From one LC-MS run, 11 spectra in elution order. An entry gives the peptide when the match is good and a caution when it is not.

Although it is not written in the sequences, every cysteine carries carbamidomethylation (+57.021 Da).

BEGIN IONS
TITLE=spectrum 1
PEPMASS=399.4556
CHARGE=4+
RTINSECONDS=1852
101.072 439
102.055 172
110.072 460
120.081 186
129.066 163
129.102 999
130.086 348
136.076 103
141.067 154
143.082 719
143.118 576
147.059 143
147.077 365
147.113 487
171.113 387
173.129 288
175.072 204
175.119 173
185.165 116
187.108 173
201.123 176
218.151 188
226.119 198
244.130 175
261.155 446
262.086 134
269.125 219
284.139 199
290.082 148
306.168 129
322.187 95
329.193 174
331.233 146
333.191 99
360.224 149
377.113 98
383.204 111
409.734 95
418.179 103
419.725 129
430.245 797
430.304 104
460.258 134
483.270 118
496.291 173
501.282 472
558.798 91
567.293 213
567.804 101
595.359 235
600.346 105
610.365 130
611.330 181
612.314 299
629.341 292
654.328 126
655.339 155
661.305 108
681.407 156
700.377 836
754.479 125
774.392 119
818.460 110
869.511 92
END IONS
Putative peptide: (carb)-LSSMDVTHAHLVNK - high, 99%
Assigned peaks:
a_1 129.102
y_1 147.113
y_9-NH3++ 501.282
H immonium 110.072
y_2 261.155
y_1-NH3 130.086
b_2-H2O 226.119
b_2 244.130
y_6 681.407
y_3 360.224
y_8++ 460.258
y_5 610.365
y_7 818.460
y_7++ 409.734
int. AHL 322.187
y_10-NH3++ 558.798

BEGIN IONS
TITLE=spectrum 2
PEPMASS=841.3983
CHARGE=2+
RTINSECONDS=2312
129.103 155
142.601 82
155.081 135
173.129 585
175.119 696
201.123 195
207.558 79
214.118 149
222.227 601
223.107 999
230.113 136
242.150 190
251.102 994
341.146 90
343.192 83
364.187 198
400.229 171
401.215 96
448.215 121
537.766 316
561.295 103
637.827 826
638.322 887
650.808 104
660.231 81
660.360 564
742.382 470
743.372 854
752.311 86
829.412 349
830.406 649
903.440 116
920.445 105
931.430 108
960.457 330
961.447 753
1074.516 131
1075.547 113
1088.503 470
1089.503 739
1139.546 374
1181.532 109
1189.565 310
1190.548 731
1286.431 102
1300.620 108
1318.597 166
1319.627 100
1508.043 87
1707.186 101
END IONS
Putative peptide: SYLQTQ(deam)MSPGSTPQR - medium, 70%; alternatively SYLQTQMSPGSTPQ(deam)R - very low, 20%; alternatively SYLQ(deam)TQMSPGSTPQR - very low, 5%
These differ only in where the modification sits.
Assigned peaks (top candidate):
a_2 223.107
b_2 251.102
y_10 1089.503
y_11 1190.548
y_1 175.119
y_7 742.382
y_8 829.412
y_9 960.457
b_3 364.187
y_3 400.229
y_12 1318.597
b_11 1181.532
y_12-H2O++ 650.808

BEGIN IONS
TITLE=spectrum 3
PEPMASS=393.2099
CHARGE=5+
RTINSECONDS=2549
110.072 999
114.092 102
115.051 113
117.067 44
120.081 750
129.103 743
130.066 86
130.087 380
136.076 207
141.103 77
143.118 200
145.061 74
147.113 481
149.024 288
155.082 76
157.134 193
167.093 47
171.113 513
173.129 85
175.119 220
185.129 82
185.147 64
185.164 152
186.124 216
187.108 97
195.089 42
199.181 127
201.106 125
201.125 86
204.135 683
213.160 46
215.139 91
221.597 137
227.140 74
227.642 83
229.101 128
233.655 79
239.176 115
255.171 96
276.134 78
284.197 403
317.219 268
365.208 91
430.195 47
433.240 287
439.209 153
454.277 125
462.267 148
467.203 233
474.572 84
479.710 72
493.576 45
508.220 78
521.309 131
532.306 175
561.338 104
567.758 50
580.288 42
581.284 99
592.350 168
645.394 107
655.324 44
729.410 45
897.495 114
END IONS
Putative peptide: VALLSGGGSGHEPAHAGFIGK - high, 99%
Assigned peaks:
H immonium 110.072
F immonium 120.081
y_1-H2O 129.103
y_2 204.135
b_2 171.113
y_1 147.113
b_3 284.197
y_1-NH3 130.087
y_3 317.219
y_2-H2O 186.124
a_2 143.118
int. AL-CO 157.134
y_6 592.350
y_5 521.309
y_9 897.495
int. GG 115.051
int. PAHAGF 581.284
y_2-NH3 187.108
y_7++ 365.208
int. LS 201.125
int. LS-CO 173.129
y_15+++ 474.572
int. AL 185.129
int. AGF 276.134
int. SG 145.061
int. GH-CO 167.093
y_16+++ 493.576
y_7 729.410
int. SG-CO 117.067
int. GH 195.089

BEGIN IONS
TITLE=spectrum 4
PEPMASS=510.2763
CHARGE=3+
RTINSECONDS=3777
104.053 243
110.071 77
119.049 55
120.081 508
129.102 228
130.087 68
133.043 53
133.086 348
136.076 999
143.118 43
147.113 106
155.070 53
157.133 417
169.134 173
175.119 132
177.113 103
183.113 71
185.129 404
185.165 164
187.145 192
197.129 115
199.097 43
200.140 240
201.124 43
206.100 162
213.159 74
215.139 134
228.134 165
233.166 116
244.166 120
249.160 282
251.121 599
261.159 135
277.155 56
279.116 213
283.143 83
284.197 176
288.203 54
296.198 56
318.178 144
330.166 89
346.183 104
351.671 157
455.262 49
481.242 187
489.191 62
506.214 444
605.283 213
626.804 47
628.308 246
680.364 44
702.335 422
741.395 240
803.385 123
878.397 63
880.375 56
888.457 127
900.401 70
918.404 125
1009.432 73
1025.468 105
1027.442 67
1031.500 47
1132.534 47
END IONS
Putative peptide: ALVITLDTPVCGNR - high, 99%
Assigned peaks:
y_4 506.214
y_6 702.335
a_2 157.133
b_2 185.129
y_5 605.283
b_3 284.197
y_6++ 351.671
y_1 175.119
y_8 918.404
y_7 803.385
y_3 346.183
int. TLD 330.166
y_8-H2O 900.401
y_4-NH3 489.191
C(cam) immonium 133.043
y_9 1031.500
y_10 1132.534
Looks chimeric with: MFIFYGNK, 2+, precursor 510.25. Ions: y_1 147.113, b_2 279.116, y_3 318.178, y_4 481.242, y_5 628.308, y_6 741.395, y_7 888.457

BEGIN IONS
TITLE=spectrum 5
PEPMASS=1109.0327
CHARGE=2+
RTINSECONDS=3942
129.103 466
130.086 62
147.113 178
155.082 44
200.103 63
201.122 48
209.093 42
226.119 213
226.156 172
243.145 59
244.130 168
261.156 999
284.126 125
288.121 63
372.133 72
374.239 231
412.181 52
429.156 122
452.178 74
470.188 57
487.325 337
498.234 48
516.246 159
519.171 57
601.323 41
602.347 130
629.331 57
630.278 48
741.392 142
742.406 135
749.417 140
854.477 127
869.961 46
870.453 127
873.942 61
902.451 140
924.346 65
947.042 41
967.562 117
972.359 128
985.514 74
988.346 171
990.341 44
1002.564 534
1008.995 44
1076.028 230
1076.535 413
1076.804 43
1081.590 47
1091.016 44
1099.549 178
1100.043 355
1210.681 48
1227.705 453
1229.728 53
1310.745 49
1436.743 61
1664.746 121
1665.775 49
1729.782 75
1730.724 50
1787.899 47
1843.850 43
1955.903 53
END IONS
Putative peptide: QATEGPCN(deam)MPKPGVFDLINK - low, 60%; alternatively QATEGPCNMPKPGVFDLINK as its M+1 isotope - very low, 15%; alternatively Q(deam)ATEGPCNMPKPGVFDLINK - very low, 10%
Assigned peaks (top candidate):
y_2 261.156
y_9 1002.564
y_1-H2O 129.103
y_11 1227.705
precursor-H2O++ 1100.043
y_4 487.325
y_3 374.239
y_1 147.113
int. PK 226.156
y_2-NH3 244.130
int. PGVFD 516.246
y_6 749.417
y_5 602.347
b_9-H2O 972.359
b_3-NH3 284.126
int. TEG 288.121
b_2 200.103
y_1-NH3 130.086
y_2-H2O 243.145
b_5-NH3 470.188
int. PGVFDL 629.331
b_4-H2O 412.181
b_16 1730.724
y_11-NH3 1210.681
y_16 1787.899
int. GP 155.082
b_17 1843.850

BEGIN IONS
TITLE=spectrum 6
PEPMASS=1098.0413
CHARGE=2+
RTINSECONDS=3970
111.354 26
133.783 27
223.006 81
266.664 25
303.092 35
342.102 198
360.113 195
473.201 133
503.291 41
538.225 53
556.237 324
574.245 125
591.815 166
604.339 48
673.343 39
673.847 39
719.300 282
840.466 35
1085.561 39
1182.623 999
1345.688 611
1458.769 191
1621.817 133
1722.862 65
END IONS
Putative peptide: (carb)-DGSGLTYIYPGTSHVTLGGTR - high, 99%
Assigned peaks:
y_12 1182.623
y_13 1345.688
b_6-H2O 556.237
b_7-H2O 719.300
b_4-H2O 342.102
b_4 360.113
y_14 1458.769
y_12++ 591.815
y_15 1621.817
b_5 473.201
b_6 574.245
y_16 1722.862
y_6 604.339
y_5 503.291
y_13++ isotope 673.847
y_13++ 673.343
y_11 1085.561
y_8 840.466
b_3 303.092

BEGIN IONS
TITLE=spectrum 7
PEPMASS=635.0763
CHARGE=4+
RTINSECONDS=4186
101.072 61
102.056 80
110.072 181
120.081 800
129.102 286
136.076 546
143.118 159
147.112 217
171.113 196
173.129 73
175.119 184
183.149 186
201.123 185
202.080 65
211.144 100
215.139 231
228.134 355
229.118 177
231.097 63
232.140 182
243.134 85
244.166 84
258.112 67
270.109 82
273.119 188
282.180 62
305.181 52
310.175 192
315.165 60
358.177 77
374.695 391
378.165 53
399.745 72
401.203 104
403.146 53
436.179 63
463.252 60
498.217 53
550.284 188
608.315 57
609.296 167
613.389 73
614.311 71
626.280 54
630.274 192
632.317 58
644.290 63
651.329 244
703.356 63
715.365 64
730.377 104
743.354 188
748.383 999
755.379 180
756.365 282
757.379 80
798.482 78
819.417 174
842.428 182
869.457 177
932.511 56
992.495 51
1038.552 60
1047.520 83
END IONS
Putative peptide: VQETGDIVISNAYVDLAPTSGTSAK as its M+1 isotope - fairly high, 90%
Assigned peaks:
y_8 748.383
Y immonium 136.076
y_8++ 374.695
b_2 228.134
y_1-H2O 129.102
y_7 651.329
y_1 147.112
b_6 630.274
b_7 743.354
y_6 550.284
int. SNA 273.119
y_2-NH3 201.123
b_8 842.428
int. DI 229.118
y_9 819.417
y_8-H2O 730.377
y_9-H2O++ 401.203
y_11 1047.520
E immonium 102.056
int. SN 202.080
a_7 715.365
int. SNAY 436.179
int. ET 231.097
int. LAP 282.180
Q immonium 101.072
y_5 463.252
int. ISN 315.165
y_10 932.511
int. ETGD 403.146
int. YVD 378.165
b_5-NH3 498.217
y_3 305.181

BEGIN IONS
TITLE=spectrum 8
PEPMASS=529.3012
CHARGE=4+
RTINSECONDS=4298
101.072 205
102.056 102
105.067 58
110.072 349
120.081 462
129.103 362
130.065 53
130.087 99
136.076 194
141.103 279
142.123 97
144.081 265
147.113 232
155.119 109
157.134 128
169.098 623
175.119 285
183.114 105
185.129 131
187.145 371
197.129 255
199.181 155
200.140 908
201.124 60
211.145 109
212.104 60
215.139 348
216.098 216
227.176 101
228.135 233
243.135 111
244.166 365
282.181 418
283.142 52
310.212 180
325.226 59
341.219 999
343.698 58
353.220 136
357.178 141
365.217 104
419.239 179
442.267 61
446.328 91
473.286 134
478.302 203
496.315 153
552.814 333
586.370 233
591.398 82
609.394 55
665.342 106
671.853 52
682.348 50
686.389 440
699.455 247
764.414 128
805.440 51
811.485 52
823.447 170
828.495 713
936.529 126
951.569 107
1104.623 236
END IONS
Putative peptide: ITIPALASQNPAIHPFTPPK as its M+1 isotope - fairly high, 90%
Assigned peaks:
y_3 341.219
int. PA 169.098
F immonium 120.081
y_6 686.389
int. IPA 282.181
a_2 187.145
y_2 244.166
y_1-H2O 129.103
H immonium 110.072
b_2 215.139
y_10++ 552.814
int. PA-CO 141.103
b_2-H2O 197.129
y_10 1104.623
y_1 147.113
int. SQ 216.098
Q immonium 101.072
b_5-H2O 478.302
b_3-H2O 310.212
int. PAIH 419.239
y_7 823.447
b_5 496.315
int. PALA 353.220
int. AL 185.129
int. AL-CO 157.134
y_8 936.529
int. IP 211.145
y_1-NH3 130.087
y_4 442.267
int. NP 212.104
y_6++ 343.698
b_6 609.394
int. NPA 283.142
y_7-H2O 805.440

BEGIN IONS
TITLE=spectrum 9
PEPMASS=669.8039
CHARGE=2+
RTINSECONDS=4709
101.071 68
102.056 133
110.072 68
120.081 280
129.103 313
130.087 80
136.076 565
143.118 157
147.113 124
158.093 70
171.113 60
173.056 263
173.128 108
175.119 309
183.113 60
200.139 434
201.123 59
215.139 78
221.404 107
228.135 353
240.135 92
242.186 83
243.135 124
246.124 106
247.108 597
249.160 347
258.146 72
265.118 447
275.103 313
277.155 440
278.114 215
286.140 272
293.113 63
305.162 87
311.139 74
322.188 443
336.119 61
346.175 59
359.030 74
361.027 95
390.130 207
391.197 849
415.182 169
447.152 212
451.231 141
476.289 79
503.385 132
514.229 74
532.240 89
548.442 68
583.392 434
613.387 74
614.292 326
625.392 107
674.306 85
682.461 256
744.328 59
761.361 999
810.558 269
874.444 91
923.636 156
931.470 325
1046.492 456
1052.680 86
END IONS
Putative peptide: Q(deam)YDGIFYEFR - high, 99%
Assigned peaks:
y_5 761.361
Y immonium 136.076
y_8 1046.492
a_2 265.118
y_2 322.188
y_4 614.292
y_7 931.470
b_2-H2O 275.103
y_1 175.119
F immonium 120.081
int. DGI 286.140
int. DG 173.056
b_4-H2O 447.152
b_3-H2O 390.130
int. GI-CO 143.118
y_3 451.231
a_1 102.056
y_6 874.444
y_2-NH3 305.162
int. FY 311.139
y_1-NH3 158.093
b_2 293.113
int. YDG 336.119
int. GI 171.113
y_5-NH3 744.328

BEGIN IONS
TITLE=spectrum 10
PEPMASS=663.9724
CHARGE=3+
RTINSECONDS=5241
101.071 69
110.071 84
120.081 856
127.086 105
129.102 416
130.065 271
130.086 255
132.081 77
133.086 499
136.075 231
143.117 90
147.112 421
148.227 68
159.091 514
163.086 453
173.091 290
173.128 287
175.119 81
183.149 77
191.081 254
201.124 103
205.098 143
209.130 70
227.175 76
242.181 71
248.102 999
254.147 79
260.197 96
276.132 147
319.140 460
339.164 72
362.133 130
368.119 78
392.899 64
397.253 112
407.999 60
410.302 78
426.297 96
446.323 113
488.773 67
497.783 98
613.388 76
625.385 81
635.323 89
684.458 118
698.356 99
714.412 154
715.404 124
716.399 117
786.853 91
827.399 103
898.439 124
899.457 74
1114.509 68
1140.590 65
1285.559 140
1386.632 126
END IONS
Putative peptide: (carb)-FGAVWTGDNTAEWDHLK - high, 99%
Assigned peaks:
b_2 248.102
F immonium 120.081
W immonium 159.091
b_3 319.140
a_1 163.086
y_1 147.112
y_1-H2O 129.102
int. TA 173.091
y_1-NH3 130.086
b_1 191.081
y_11 1285.559
y_12 1386.632
y_7 898.439
y_3 397.253
y_6 827.399
y_5 698.356
y_2 260.197
y_13++ 786.853
H immonium 110.071

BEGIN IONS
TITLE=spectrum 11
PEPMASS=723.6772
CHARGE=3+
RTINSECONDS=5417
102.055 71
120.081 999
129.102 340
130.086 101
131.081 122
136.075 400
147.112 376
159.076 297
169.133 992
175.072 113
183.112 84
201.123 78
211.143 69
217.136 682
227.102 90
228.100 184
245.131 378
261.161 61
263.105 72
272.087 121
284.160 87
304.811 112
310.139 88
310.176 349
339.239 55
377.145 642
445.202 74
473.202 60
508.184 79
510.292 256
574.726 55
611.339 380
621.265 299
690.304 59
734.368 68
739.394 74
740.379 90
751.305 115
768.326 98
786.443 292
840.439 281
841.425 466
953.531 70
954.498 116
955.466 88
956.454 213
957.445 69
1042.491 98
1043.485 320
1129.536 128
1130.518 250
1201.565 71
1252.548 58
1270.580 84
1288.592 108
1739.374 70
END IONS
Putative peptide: LMFNDFLSASSDTQ(deam)TSLYK - high, 99%
Assigned peaks:
F immonium 120.081
a_2 217.136
int. FND 377.145
y_7 841.425
Y immonium 136.075
y_5 611.339
b_2 245.131
y_1 147.112
y_2 310.176
y_1-H2O 129.102
y_9 1043.485
b_5 621.265
int. SA 159.076
y_4 510.292
y_10 1130.518
y_8 956.454
int. SA-CO 131.081
b_6-NH3 751.305
int. SS 175.072
y_12 1288.592
y_1-NH3 130.086
y_6 740.379
int. LS-H2O 183.112
y_12-H2O 1270.580
int. MFND 508.184
int. LS 201.123
y_11 1201.565
int. FL 261.161

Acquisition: Source species: Homo sapiens. The sample was digested using trypsin. The data were collected using HCD fragmentation.